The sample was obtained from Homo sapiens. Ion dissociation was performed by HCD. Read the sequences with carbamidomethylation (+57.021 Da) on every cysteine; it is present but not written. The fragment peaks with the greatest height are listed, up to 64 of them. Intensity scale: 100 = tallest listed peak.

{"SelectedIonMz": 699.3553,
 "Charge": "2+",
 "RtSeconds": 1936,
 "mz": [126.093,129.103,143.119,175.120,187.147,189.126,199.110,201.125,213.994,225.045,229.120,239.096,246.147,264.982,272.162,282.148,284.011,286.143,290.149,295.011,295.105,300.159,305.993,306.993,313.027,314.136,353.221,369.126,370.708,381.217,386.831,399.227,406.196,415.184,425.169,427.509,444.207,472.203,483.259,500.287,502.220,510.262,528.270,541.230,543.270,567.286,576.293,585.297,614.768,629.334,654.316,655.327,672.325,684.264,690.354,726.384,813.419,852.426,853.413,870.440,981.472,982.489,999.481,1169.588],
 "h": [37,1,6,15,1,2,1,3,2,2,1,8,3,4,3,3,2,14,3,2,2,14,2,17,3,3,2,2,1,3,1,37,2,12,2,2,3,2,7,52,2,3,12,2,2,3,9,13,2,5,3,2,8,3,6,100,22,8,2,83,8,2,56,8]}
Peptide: (ac)-LDKEGSPEPLDR [65%]; else LDK(ac)EGSPEPLDR [35%]
Precursor neutral mass: 1396.696 Da
Annotated peaks (first sequence): 175.120 -> y1; 201.125 -> int(LD-CO); 229.120 -> int(LD); 290.149 -> y2; 314.136 -> int(SPE); 381.217 -> b3-H2O; 399.227 -> b3; 483.259 -> y4-NH3; 500.287 -> y4; 510.262 -> b4-H2O; 528.270 -> b4; 567.286 -> b5-H2O; 585.297 -> b5; 629.334 -> y5; 654.316 -> b6-H2O; 672.325 -> b6; 690.354 -> p-H2O^2; 726.384 -> y6; 813.419 -> y7; 852.426 -> y8-H2O; 853.413 -> y8-NH3; 870.440 -> y8; 981.472 -> y9-H2O; 999.481 -> y9